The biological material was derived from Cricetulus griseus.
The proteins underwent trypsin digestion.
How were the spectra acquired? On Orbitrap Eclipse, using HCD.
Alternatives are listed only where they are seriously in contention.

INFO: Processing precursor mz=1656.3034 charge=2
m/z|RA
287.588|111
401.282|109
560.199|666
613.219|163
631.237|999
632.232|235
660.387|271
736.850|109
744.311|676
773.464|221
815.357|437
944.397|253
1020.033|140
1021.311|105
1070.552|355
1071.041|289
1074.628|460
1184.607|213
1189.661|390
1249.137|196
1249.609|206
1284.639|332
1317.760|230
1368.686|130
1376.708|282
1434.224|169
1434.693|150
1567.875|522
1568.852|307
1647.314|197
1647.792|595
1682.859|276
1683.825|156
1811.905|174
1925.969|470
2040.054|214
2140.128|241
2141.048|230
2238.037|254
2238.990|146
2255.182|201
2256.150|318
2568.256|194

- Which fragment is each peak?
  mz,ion
401.282,y3 +LLR
660.387,y5 +MQ
773.464,y6 +I
1074.628,y9 +STL
1189.661,y10 +D
1317.760,y11 +K
1567.875,y13 +SY
1682.859,y14 +D
1811.905,y15 +E
1925.969,y16 +N
1020.033,y17 2+ +L
2140.128,y18 +T
1070.552,y18 2+
1184.607,y20 2+ +LD
1249.137,y21 2+ +E
2568.256,y22 +A
1284.639,y22 2+
1376.708,y24 2+ +AI
1434.224,y25 2+ +D
560.199,b5
631.237,b6 +A
744.311,b7 +I
815.357,b8 +A
944.397,b9 +E
613.219,b6-H2O
1647.314,p-H2O 2+
1647.792,p-NH3 2+

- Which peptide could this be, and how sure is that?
  (pyro)-QAFDDAIAELDTLNEDSYKDSTLIMQLLR (confidence 0.99)

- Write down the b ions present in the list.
  b5, b6, b7, b8 and b9.

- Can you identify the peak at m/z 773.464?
  You are looking at y6 at m/z 773.464, which corresponds to the last 6 residues (IMQLLR), charge 1+.

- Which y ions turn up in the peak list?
  y3, y5, y6, y9, y10, y11, y13, y14, y15, y16, y17, y18, y20, y21, y22, y24 and y25.